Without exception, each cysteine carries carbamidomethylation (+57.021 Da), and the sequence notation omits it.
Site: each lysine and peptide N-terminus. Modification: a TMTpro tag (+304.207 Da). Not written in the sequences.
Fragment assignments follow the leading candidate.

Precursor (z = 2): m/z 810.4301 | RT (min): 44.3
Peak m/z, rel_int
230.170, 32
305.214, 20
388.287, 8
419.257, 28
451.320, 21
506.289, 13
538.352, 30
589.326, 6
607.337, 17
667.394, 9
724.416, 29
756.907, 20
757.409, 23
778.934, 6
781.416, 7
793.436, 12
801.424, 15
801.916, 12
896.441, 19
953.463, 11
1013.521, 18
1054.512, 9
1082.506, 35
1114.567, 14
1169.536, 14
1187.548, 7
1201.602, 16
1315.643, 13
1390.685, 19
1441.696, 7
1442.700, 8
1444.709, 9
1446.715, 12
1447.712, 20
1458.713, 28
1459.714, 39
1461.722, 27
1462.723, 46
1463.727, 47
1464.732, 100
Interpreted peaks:
y1 451.320
y2 538.352
y3 667.394
y4 724.416
y6 1013.521
y7 1114.567
y8 1201.602
b1 419.257
b2 506.289
b3 607.337
b5 896.441
b6 953.463
b7 1082.506
b8 1169.536
y5-H2O 793.436
b3-H2O 589.326
a7 1054.512
p-H2O(2+) 801.424
p-NH3(2+) 801.916
cleaved tag 305.214
Matches: {"NSTW(+15.99)SGESK": 0.75}

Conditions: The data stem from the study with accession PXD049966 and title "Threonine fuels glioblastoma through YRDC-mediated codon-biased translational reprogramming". Taxon: Homo sapiens. The study asks how threonine and the tRNA t6A-modifying enzyme YRDC support elevated translation in glioblastoma stem cells. Proteomes of patient-derived glioblastoma stem cells grown in control or threonine-altered medium were compared using multiplexed TMTpro labelling. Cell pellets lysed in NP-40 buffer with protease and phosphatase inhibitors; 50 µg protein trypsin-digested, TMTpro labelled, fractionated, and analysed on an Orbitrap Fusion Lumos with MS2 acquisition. Recorded for this sample: strain: GSC456; material: glioblastoma stem cells; health: glioblastoma; fraction: 04. The peptides result from digestion with trypsin. Fragmentation was carried out by HCD, with Orbitrap Fusion Lumos as the instrument.